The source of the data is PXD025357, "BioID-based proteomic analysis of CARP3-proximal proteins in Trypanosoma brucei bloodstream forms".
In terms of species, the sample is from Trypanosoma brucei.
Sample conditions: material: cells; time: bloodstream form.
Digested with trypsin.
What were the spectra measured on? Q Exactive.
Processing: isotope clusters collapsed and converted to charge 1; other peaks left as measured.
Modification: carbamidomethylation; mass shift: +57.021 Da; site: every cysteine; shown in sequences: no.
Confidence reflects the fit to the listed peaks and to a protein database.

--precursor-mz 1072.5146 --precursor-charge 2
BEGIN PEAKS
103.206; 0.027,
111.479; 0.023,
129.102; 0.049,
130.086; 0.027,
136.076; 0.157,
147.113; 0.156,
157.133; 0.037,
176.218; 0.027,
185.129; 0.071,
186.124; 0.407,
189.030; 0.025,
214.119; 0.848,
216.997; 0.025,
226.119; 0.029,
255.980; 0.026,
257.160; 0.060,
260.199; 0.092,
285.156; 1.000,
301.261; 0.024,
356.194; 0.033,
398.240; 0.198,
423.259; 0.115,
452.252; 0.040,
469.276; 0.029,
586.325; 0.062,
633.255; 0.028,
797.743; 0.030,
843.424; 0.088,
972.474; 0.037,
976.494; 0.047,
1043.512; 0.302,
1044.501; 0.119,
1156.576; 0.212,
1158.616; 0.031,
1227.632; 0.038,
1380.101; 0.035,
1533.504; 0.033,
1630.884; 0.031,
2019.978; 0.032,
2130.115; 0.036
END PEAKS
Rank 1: NVAIADGEM[Oxidation]AIAEEQYYIK (very high, 99%)
Elemental formula: C94H146N22O33S
Calculated monoisotopic mass: 2143.0143 Da
Precursor error: +0.1 ppm
Explained intensity: 86%
Bonds covered: 13 of 18
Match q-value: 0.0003
Precursor neutral mass: 2143.015 Da
Labelled peaks:
285.156 → b3
214.119 → b2
186.124 → a2
1043.512 → y8
1156.576 → y9
398.240 → b4
136.076 → Imm-Y
147.113 → y1
423.259 → y3
260.199 → y2
843.424 → y6
185.129 → int(AI)
586.325 → y4
257.160 → a3
129.102 → y1-H2O
452.252 → b5-NH3
1227.632 → y10
972.474 → y7
157.133 → int(AI-CO)
469.276 → b5
130.086 → y1-NH3